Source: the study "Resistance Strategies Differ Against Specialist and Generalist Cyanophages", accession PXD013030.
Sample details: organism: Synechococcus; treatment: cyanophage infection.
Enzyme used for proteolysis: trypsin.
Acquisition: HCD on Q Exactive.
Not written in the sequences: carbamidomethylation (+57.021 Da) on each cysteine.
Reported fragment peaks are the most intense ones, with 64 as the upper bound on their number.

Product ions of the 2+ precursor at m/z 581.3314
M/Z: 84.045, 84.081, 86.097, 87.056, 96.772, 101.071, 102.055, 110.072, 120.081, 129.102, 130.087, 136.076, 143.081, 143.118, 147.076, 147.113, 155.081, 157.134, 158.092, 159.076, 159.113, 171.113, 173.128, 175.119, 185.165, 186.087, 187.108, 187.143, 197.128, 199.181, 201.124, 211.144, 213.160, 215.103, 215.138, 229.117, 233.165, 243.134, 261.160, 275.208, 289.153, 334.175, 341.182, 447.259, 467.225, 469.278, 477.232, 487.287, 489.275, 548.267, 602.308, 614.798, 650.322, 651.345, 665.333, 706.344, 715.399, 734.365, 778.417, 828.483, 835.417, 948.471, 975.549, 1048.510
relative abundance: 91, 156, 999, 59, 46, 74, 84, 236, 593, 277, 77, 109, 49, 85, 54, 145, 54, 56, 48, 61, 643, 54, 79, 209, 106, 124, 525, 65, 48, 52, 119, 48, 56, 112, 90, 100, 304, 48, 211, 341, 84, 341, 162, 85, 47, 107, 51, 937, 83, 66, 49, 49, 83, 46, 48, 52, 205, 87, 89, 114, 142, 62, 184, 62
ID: SVFIIDPN(deam)KK
Match probability: 98%
Next best: none
Share of listed intensity explained: 67% | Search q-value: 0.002 | Precursor neutral mass: 1160.648 Da | Residues whose order the peaks leave open: S1-V2, P7-N8
Labelled peaks:
  84.081 imm(K-NH3)
  86.097 imm(L/I)
  120.081 imm(F)
  129.102 y1-H2O
  130.087 y1-NH3
  147.113 y1
  159.113 a2
  187.108 b2
  201.124 int ID-CO
  229.117 int ID
  233.165 int FI-CO
  261.160 int FI
  275.208 y2
  334.175 b3
  341.182 int PN(deam)K
  447.259 b4
  469.278 y4-H2O
  487.287 y4
  602.308 y5
  715.399 y6
  828.483 y7
  975.549 y8